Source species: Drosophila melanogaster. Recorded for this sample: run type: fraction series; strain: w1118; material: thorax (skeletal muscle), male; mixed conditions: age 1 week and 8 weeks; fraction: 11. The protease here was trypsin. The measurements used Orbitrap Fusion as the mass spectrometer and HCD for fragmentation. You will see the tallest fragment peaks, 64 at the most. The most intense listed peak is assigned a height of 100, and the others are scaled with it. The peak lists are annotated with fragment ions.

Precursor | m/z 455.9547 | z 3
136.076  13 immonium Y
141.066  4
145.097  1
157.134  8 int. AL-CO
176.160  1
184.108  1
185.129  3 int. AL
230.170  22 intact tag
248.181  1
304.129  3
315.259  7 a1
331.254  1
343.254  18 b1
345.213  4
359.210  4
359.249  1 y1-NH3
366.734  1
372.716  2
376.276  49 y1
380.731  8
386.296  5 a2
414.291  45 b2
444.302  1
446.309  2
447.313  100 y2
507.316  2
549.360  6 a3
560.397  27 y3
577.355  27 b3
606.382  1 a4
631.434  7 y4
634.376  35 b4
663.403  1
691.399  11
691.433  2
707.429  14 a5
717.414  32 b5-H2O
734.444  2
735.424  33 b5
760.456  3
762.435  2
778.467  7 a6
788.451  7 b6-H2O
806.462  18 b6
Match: (+229.16)-LAYGTALAK(+229.16) (prob. 0.99)
Modified residues: a TMT 6/10/11-plex tag on the N-terminus and a TMT 6/10/11-plex tag on K9; Elemental formula: C58[13C]8H110N12[15N]2O16; Mass error: -0.8 ppm; Explained intensity: 89%; Cleavages seen: 8 of 8